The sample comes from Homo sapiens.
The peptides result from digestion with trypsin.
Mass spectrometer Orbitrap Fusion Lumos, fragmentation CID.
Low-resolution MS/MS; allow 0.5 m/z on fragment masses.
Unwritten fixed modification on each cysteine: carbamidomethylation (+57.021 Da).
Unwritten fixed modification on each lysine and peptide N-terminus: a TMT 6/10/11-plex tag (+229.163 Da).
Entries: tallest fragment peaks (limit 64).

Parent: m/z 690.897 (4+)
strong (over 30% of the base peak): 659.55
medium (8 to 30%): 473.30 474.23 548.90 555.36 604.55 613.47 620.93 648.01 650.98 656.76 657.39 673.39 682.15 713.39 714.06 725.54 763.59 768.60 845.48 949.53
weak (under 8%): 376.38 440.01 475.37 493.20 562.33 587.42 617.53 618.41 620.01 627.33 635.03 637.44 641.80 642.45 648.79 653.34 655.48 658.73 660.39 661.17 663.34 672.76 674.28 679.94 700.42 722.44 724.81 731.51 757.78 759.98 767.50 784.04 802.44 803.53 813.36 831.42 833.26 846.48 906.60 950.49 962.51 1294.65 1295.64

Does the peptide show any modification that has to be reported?
Modifications to report: none.

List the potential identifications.
ISATSIFFESMPYKLNPK
Certainty: 0.99

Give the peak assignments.
- 376.38: y1
- 473.30: y2
- 587.42: y3
- 700.42: y4
- 659.55: y7++
- 768.60: y9++
- 906.60: y11++
- 802.44: b6
- 949.53: b7
- 548.90: b8++
- 613.47: b9++
- 656.76: b10++
- 722.44: b11++
- 1294.65: b10-H2O
- 713.39: b11-H2O++
- 648.01: b10-H2O++ or y12-H2O+++
- 474.23: y2 iso1
- 803.53: b6 iso1
- 950.49: b7 iso1
- 1295.64: b10-H2O iso1

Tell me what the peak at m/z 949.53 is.
Peak m/z 949.53 -> b7: the first 7 residues (ISATSIF), charge 1+.

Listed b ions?
b6, b7, b8, b9, b10 and b11.

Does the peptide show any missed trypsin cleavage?
Cleavage did not occur after K14; the total is 1.